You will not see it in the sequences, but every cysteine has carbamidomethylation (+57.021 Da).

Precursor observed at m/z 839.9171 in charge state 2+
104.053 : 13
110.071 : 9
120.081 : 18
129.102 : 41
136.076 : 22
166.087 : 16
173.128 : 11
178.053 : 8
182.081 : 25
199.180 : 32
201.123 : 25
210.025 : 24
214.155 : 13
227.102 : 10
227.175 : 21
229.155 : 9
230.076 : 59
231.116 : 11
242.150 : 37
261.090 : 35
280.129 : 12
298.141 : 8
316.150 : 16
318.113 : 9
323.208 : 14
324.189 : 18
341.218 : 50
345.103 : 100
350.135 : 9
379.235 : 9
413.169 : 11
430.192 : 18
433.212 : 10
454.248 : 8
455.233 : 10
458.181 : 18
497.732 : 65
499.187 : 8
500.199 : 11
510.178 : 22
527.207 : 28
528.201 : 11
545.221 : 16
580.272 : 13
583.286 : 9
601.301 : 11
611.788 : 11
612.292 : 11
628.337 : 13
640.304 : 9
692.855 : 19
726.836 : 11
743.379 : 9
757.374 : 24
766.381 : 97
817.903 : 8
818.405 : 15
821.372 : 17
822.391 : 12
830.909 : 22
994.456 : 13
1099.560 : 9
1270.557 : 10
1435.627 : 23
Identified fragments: imm(F) (120.081); y1 (166.087); a2 (199.180); b2 (227.175); y6²⁺ (433.212); y7²⁺ (497.732); y4 (580.272); y9²⁺ (611.788); y9²⁺ M+1 (612.292); b10²⁺ (628.337); b11²⁺ (692.855); y11²⁺ (726.836); b12²⁺ (757.374); p-H2O²⁺ (830.909); y7 (994.456); b9 (1099.560); y11-NH3 (1435.627)
Suggested sequence: IITELDEREREEF - near certain, 99%
Mods: none; Monoisotopic mass: 1677.8210 Da; Precursor mass error: -0.8 ppm; Backbone bonds with an ion: 8 of 12; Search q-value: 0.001; Source protein: V-type proton ATPase subunit D (ATP6V1D, Q9Y5K8); Precursor neutral mass: 1677.820 Da

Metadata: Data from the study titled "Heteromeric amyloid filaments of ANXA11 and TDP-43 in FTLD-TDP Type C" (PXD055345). This sample is of Homo sapiens origin. Sample conditions: material: prefrontal cortex, sarkosyl-insoluble filament extract; clinical group: FTLD-TDP type C; extract: sarkosyl-insoluble, chymotrypsin digest; fraction: 1. Proteins were proteolysed with chymotrypsin. MS instrument: Q Exactive Plus | fragmentation: HCD.